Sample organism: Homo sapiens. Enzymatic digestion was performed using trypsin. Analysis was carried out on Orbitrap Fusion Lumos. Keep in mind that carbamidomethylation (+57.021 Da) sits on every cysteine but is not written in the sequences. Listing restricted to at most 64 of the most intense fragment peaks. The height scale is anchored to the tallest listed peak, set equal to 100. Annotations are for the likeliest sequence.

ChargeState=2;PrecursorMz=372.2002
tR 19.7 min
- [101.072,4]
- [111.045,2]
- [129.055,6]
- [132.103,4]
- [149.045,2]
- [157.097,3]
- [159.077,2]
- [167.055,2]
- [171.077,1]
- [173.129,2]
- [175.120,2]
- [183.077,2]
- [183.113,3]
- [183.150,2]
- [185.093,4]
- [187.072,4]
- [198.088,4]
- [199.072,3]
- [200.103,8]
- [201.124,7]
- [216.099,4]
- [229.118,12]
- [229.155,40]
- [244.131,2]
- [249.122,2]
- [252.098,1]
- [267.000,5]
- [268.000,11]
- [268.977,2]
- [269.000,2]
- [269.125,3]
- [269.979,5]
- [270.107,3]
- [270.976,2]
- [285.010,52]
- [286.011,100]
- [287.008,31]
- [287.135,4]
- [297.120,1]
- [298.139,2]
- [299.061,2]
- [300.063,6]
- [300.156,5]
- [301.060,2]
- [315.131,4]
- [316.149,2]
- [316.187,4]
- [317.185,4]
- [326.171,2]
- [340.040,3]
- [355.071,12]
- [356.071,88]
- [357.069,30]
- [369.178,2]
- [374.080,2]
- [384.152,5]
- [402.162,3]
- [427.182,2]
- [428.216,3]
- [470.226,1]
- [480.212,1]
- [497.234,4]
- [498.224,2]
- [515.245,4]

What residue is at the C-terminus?
It is leucine or isoleucine (L/I).

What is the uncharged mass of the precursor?
Multiplying (m/z − 1.00728) by 2 gives a neutral mass of 742.386 Da.

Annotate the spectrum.
132.103 y1 +L | 229.155 y2 +P | 316.187 y3 +S | 229.118 b2 +LD | 300.156 b3 +A | 428.216 b4 +Q | 515.245 b5 +S | 497.234 b5-18 | 498.224 b5-17 | 201.124 a2 | 101.072 imm. Q

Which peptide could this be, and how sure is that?
LDAQSPL (good)

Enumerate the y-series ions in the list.
y1, y2 and y3.

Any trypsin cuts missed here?
No site was missed.